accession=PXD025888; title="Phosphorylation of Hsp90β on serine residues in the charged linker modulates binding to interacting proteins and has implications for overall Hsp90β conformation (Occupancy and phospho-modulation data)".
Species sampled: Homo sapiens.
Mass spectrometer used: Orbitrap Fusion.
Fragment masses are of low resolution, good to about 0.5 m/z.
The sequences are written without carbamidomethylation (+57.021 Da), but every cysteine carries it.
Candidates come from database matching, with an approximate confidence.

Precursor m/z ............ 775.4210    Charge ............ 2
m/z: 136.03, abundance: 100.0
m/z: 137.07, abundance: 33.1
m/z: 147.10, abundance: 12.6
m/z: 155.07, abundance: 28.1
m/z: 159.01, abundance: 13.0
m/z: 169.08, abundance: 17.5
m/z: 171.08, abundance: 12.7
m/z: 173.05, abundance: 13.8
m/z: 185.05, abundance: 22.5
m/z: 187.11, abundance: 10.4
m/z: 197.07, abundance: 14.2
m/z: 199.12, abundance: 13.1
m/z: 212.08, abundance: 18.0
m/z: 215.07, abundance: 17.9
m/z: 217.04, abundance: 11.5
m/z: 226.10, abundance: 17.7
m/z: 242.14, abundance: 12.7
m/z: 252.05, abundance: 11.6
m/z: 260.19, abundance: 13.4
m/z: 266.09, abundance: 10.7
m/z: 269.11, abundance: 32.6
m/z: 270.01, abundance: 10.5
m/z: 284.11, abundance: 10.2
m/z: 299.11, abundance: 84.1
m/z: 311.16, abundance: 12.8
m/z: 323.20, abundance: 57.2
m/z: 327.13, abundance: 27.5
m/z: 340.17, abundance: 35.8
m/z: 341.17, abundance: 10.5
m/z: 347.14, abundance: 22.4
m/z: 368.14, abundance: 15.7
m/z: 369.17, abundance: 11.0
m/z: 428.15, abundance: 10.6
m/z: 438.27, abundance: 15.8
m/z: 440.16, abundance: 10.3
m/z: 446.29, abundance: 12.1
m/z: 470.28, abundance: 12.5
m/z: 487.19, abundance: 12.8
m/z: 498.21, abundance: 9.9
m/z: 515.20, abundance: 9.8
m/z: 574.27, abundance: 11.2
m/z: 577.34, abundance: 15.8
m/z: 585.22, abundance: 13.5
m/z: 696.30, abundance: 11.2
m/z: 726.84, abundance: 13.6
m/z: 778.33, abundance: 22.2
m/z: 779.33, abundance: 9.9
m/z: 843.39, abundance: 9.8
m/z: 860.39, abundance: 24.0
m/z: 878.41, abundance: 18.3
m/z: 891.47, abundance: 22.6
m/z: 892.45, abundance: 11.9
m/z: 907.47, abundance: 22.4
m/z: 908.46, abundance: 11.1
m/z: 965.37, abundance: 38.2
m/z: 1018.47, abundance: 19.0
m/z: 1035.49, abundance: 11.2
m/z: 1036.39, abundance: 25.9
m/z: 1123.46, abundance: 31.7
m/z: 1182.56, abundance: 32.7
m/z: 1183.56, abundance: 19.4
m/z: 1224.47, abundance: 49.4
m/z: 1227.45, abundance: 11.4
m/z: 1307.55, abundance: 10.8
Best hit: GPNVFQGYLK[+8.0142]DPAK[+8.0142]
Probability correct: 99%
Precursor error: +0.2 ppm | Share of listed intensity explained: 38% | Bonds covered: 8 of 13 | Taxon: Homo sapiens | Observed mass: 1548.827 Da | Order not fixed by the main ion series: G1-N3, G7-L9, A13-K14
Identified fragments: 226.10 [y2] | 323.20 [y3] | 438.27 [y4] | 574.27 [y5] | 907.47 [y8] | 1035.49 [y9] | 1182.56 [y10] | 269.11 [b3] | 368.14 [b4] | 515.20 [b5] | 1227.45 [b11] | 1018.47 [y9-NH3] | 252.05 [b3-NH3] | 498.21 [b5-NH3] | 1307.55 [b12-NH3] | 340.17 [a4] | 487.19 [a5] | 155.07 [b2 or y1] | 136.03 [immonium Y] | 908.46 [y8 isotope] | 1183.56 [y10 isotope]